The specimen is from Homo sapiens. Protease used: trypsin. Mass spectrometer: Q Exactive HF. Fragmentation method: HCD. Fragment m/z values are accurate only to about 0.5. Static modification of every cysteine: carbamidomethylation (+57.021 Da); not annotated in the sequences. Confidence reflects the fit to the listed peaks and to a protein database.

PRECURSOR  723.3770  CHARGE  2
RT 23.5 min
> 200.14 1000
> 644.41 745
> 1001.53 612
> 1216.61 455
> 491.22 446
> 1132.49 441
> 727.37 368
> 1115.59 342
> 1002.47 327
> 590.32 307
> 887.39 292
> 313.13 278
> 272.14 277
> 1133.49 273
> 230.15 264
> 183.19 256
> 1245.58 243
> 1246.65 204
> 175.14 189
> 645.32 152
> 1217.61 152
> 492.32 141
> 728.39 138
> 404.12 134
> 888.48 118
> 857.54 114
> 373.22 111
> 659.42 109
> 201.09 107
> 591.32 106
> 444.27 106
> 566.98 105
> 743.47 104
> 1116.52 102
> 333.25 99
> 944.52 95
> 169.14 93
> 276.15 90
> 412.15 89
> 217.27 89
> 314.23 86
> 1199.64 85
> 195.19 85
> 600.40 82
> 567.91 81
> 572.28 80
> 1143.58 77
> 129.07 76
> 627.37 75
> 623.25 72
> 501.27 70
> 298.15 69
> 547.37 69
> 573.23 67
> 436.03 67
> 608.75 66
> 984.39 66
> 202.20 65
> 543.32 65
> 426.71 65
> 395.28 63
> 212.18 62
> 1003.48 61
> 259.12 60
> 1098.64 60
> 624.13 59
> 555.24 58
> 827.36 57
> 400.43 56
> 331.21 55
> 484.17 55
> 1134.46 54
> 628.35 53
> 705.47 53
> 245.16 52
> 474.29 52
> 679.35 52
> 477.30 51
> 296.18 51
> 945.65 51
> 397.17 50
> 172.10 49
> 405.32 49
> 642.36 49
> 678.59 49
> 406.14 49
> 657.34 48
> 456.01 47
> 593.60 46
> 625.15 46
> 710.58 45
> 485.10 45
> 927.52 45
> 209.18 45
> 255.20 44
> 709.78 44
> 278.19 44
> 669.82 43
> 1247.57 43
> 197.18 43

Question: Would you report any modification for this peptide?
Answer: No, none to report.

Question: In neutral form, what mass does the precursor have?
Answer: Mass (neutral) 1444.739 Da, computed as (m/z − 1.00728) × 2.

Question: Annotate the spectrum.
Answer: 175.14 (y1) | 212.18 (b2-H2O) | 230.15 (b2) | 255.20 (y2-NH3) | 272.14 (y2) | 313.13 (b3-H2O) | 331.21 (b3) | 474.29 (a5) | 484.17 (b5-H2O) | 501.27 (y9++) | 547.37 (y4) | 572.28 (b6-NH3) | 627.37 (y5-NH3) | 644.41 (y5) | 645.32 (y5 M+1) | 743.47 (y6) | 857.54 (y7) | 927.52 (y8-NH3) | 944.52 (y8) | 945.65 (y8 M+1) | 1001.53 (y9) | 1002.47 (y9 M+1) | 1098.64 (y10-NH3) | 1115.59 (y10) | 1116.52 (y10 M+1) | 1199.64 (y11-NH3) | 1216.61 (y11) | 1217.61 (y11 M+1)

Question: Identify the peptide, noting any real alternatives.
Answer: TQTNGSNVPFKPR
Conf.: almost certain, 99%

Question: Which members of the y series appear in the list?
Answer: y1, y2, y4, y5, y6, y7, y8, y9, y10 and y11.

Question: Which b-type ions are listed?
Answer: b2 and b3.

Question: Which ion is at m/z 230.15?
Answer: It is b2 at m/z 230.15: the first 2 residues (TQ), charge 1+.

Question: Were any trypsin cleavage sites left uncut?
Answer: Count: 0.